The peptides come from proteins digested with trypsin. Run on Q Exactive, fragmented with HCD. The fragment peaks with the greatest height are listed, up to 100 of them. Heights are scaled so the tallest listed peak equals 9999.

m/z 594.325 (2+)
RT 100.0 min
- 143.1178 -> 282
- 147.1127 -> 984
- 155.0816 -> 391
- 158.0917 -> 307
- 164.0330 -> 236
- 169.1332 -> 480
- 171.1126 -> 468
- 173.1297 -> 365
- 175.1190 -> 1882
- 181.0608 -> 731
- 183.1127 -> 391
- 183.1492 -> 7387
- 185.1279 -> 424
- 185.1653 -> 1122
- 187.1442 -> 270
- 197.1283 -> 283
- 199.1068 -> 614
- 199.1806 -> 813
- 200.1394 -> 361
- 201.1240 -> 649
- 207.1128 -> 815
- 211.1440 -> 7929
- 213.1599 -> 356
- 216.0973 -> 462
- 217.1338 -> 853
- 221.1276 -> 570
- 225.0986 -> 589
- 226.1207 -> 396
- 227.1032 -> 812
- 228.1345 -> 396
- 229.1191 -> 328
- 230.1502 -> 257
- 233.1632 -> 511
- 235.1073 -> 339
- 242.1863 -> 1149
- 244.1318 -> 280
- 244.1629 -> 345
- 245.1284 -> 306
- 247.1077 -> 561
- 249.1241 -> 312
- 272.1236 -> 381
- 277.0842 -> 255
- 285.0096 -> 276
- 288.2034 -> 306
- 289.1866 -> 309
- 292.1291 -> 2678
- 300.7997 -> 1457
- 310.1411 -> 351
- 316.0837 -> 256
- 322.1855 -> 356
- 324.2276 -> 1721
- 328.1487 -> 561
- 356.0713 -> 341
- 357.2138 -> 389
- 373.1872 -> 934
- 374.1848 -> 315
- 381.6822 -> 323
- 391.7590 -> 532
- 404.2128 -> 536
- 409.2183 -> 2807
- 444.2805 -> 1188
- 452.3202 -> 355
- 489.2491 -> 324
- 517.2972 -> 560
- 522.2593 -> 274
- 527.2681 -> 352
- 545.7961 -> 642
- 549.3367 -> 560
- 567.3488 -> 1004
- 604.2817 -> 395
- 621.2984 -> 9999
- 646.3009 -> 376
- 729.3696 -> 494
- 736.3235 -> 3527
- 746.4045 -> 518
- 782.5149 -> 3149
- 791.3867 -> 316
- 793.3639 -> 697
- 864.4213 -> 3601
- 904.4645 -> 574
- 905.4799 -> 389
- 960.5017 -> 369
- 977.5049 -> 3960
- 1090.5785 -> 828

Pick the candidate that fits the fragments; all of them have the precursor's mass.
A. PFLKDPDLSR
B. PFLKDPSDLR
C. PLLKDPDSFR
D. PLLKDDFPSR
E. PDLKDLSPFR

Answer: C (PLLKDPDSFR). Matched b and y fragment ions: 4 for A, 5 for B, 14 for C, 12 for D and 4 for E.

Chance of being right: 99%
Identified fragments: {"158.09": "y1-17", "175.12": "y1", "183.15": "a2", "207.11": "SF-28 internal", "211.14": "b2", "235.11": "SF internal", "242.19": "LK internal", "322.19": "y2", "324.23": "b3", "357.21": "LKD internal", "409.22": "y3", "452.32": "b4", "489.25": "y8^2+", "545.80": "y9^2+", "549.34": "b5-18", "567.35": "b5", "621.30": "y5", "736.32": "y6", "864.42": "y7", "977.50": "y8", "1090.58": "y9"}